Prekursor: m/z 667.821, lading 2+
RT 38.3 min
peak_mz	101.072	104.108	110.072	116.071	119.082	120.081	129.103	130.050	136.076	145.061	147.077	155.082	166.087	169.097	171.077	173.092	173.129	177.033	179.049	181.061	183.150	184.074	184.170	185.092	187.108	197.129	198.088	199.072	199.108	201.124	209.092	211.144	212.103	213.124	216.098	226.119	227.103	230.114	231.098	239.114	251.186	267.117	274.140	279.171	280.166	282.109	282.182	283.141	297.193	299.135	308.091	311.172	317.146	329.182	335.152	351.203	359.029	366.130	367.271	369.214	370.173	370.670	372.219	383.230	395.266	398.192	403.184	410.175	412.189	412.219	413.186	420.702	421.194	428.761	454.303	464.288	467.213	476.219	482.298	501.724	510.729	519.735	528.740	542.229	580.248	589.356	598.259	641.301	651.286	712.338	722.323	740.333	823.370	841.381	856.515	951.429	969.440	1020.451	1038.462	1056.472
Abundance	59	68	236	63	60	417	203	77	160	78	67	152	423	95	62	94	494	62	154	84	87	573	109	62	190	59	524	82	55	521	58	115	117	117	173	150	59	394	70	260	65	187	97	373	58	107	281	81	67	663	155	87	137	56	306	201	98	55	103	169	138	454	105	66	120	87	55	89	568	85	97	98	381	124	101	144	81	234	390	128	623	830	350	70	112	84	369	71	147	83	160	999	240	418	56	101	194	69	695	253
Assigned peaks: 166.087 -> y1 +F, 279.171 -> y2 +L, 239.114 -> b2 +HT, 598.259 -> b7, 335.152 -> b8^2 +A, 740.333 -> b9 +A, 370.670 -> b9^2, 841.381 -> b10 +T, 421.194 -> b10^2, 969.440 -> b11 +Q, 1056.472 -> b12 +S, 528.740 -> b12^2, 580.248 -> b7-H2O, 651.286 -> b8-H2O, 722.323 -> b9-H2O, 823.370 -> b10-H2O, 412.189 -> b10-H2O^2, 951.429 -> b11-H2O, 476.219 -> b11-H2O^2, 1038.462 -> b12-H2O, 519.735 -> b12-H2O^2, 712.338 -> a9, 145.061 -> int(GS), 155.082 -> int(AT-H2O), 173.092 -> int(AT), 173.129 -> int(SL-CO), 198.088 -> int(QS-H2O), 201.124 -> int(SL), 212.103 -> int(TQ-H2O), 216.098 -> int(QS), 230.114 -> int(TQ), 299.135 -> int(TQS-H2O), 311.172 -> int(QSL-H2O), 317.146 -> int(TQS), 329.182 -> int(QSL), 101.072 -> imm(Q), 110.072 -> imm(H), 120.081 -> imm(F)
Best hit: HTGSSGAAATQSLF (firm, 99%)
Modifications: none
Molecular formula: C56H87N17O21
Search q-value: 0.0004
From protein: Fructose-bisphosphate aldolase B (Aldob, Q91Y97)
Residues: 345-358
Taxon: Mus musculus
Measured neutral mass: 1333.627 Da

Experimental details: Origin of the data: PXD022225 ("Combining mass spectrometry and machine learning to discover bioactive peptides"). organism=Mus musculus. Proteolytic digestion was not part of the sample preparation. Peptides were fragmented with HCD.